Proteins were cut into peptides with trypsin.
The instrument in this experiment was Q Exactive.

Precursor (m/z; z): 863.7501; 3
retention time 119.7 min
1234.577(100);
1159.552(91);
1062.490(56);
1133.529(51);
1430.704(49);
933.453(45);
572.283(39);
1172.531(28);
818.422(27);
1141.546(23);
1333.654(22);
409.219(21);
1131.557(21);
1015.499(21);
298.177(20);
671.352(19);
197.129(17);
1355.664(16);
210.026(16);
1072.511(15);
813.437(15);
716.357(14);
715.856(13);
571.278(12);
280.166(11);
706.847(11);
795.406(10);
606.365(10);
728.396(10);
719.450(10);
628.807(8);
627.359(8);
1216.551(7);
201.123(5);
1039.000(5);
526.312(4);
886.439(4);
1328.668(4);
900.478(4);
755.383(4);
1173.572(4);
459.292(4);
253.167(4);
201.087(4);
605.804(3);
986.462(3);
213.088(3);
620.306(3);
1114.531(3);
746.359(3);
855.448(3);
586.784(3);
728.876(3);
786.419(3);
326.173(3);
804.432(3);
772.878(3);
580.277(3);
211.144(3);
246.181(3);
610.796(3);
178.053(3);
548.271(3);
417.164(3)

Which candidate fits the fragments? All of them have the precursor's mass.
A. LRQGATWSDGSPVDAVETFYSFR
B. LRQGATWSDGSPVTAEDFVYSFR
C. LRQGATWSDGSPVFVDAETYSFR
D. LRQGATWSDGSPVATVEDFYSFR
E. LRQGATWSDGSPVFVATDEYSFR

LRQGATWSDGSPVTAEDFVYSFR, labeled B.

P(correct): 0.99
Peak assignments:
mz,ion
197.129,int(PV)
201.087,int(AE)
201.123,int(VT)
253.167,b(2)-NH3
280.166,int(PVT-H2O)
298.177,int(PVT)
409.219,y(3)
417.164,int(TAED)
526.312,b(5)
571.278,b(11)-H2O++
572.283,y(4)
580.277,b(11)++
627.359,b(6)
628.807,b(12)++
671.352,y(5)
706.847,y(12)-H2O++
715.856,y(12)++
716.357,y(12)++ isotope
728.876,b(14)++
755.383,b(15)-H2O++
813.437,b(7)
818.422,y(6)
900.478,b(8)
933.453,y(7)
1015.499,b(9)
1062.490,y(8)
1072.511,b(10)
1131.557,a(11)
1133.529,y(9)
1141.546,b(11)-H2O
1159.552,b(11)
1216.551,y(10)-H2O
1234.577,y(10)
1333.654,y(11)
1355.664,b(13)
1430.704,y(12)